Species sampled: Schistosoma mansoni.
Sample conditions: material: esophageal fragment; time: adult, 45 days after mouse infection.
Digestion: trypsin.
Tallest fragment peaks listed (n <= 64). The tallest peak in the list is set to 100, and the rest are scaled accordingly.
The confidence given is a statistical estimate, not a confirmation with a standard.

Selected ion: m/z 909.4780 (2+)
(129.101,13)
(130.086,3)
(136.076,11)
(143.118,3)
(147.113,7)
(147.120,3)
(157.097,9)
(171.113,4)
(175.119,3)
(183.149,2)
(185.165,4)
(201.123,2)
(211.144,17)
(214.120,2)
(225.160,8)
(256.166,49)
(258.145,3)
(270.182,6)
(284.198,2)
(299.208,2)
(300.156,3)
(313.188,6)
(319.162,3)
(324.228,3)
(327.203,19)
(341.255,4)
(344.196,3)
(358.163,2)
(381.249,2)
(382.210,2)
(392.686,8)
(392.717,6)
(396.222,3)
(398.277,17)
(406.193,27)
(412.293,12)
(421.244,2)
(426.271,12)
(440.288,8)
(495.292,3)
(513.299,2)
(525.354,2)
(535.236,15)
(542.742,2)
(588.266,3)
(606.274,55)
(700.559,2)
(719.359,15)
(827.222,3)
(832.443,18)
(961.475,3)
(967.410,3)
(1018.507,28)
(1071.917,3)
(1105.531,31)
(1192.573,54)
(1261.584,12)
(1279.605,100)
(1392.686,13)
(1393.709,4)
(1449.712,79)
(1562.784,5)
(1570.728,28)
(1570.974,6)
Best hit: VGVIGLSSSGELIAESGDK (secure, 99%)
Error: -0.2 ppm; Matched intensity: 78%; Backbone bonds with an ion: 16 of 18; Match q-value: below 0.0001; Precursor neutral mass: 1816.941 Da; Stretches of unproven order: V1-G2, G17-D18
Explained peaks:
147.113  y_1+
319.162  y_3+
406.193  y_4+
535.236  y_5+
606.274  y_6+
719.359  y_7+
832.443  y_8+
961.475  y_9+
1018.507  y_10+
1105.531  y_11+
1192.573  y_12+
1279.605  y_13+
1392.686  y_14+
1449.712  y_15+
1562.784  y_16+
157.097  b_2+
256.166  b_3+
426.271  b_5+
130.086  y_1-NH3+
588.266  y_6-H2O+
1261.584  y_13-H2O+
129.101  a_2+
398.277  a_5+
143.118  int(IG-CO)
171.113  int(IG)
201.123  int(LS)
258.145  int(GLS)
270.182  int(GVI)
284.198  int(IGL)
300.156  int(GEL)
327.203  int(GVIG)